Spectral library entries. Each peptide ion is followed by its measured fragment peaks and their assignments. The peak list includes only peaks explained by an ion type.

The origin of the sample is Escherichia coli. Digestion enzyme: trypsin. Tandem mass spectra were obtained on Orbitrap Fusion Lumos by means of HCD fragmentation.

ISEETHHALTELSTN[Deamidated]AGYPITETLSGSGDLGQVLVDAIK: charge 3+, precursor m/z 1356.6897
331.235: 18% [y3]
441.236: 24% [int. PITE]
446.263: 49% [y4]
545.331: 28% [y5]
658.416: 36% [y6]
757.486: 20% [y7]
832.896: 16% [b15²⁺]
834.378: 16% [b7]
868.416: 27% [b16²⁺]
896.924: 28% [b17²⁺]
905.414: 19% [b8]
942.566: 48% [y9]
978.458: 68% [b18²⁺]
1018.499: 27% [b9]
1055.651: 24% [y10]
1057.077: 45% [y21²⁺]
1083.526: 32% [b20²⁺]
1084.027: 51% [b20²⁺ iso1]
1190.066: 14% [b22-NH3²⁺]
1202.639: 18% [y24²⁺]
1227.698: 45% [y12]
1240.593: 29% [b23-NH3²⁺]
1248.592: 29% [b11]
1249.597: 43% [b11 iso1]
1296.633: 17% [b24-H2O²⁺]
1305.637: 27% [b24²⁺]
1314.732: 43% [y13]
1340.648: 14% [b25-NH3²⁺]
1349.155: 17% [b25²⁺]
1351.015: 54% [precursor-NH3³⁺]
1361.674: 48% [b12]
1371.752: 76% [y14]
1448.710: 14% [b13]
1458.785: 100% [y15]
1549.758: 13% [b14]
1563.757: 13% [b30²⁺]
1564.250: 34% [b30²⁺ iso1]
1571.874: 19% [y16]
1664.784: 26% [b15]
1665.785: 37% [b15 iso1]
1672.916: 30% [y17]
1735.819: 15% [b16]
1903.010: 19% [y19]
1955.908: 55% [b18]
Reliability: 0.99